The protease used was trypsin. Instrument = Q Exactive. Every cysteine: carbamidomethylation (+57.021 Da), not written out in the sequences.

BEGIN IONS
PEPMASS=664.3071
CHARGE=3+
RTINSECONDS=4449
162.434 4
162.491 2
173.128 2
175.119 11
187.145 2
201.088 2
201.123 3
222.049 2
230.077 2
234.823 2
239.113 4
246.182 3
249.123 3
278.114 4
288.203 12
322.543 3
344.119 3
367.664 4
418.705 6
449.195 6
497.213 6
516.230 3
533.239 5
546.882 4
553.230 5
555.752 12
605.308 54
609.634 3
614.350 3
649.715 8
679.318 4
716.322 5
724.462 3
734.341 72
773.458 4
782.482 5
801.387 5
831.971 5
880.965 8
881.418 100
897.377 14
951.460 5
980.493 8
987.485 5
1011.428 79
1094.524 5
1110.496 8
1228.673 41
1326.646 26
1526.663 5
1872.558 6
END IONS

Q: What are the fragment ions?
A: 175.119: y(1), 201.088: internal AE, 239.113: b(2), 278.114: internal YN, 288.203: y(2), 367.664: b(7)(2+), 449.195: b(8)(2+), 497.213: b(9)-H2O(2+), 516.230: b(5)-H2O, 555.752: b(10)(2+), 605.308: y(5), 881.418: y(7), 897.377: b(8), 980.493: y(8), 1011.428: b(9), 1094.524: y(9), 1110.496: b(10)

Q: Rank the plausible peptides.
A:
1) THHSAAEYNVFEGMELR (very strong)

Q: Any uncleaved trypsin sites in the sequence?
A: It has none.